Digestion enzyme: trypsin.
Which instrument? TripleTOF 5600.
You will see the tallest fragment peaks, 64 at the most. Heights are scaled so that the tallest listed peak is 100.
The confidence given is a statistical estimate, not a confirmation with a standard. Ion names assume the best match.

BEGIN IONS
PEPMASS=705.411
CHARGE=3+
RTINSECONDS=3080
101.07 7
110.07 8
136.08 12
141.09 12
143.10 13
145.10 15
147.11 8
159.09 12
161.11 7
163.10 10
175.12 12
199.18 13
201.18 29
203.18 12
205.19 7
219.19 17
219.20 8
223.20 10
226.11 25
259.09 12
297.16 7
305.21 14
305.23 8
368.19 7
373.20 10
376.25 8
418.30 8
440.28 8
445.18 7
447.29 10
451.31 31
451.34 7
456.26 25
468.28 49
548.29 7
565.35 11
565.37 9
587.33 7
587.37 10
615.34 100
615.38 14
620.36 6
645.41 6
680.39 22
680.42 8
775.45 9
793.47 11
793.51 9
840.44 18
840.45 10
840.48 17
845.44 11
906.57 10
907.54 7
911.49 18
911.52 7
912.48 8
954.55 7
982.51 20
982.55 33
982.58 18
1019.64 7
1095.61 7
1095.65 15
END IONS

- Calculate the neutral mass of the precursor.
  2113.211 Da; that is (m/z − 1.00728) times 3.

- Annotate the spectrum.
  451.31: y1 +K(+304.21)
680.39: y3 +DN
793.47: y4 +L
1019.64: y6 +LL
468.28: b1 +(+304.21)-Y
615.34: b2 +F
840.45: b4 +PQ
911.49: b5 +A
1095.61: b7 +AI
775.45: y4-H2O
440.28: a1
368.19: internal PQAA
101.07: imm Q
136.08: imm Y

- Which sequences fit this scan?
  (+304.21)-YFPQAAILLLDNK(+304.21) 99%

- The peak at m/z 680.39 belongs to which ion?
  Ion: y3. m/z: 680.39. Corresponds to the last 3 residues (DNK), charge 1+.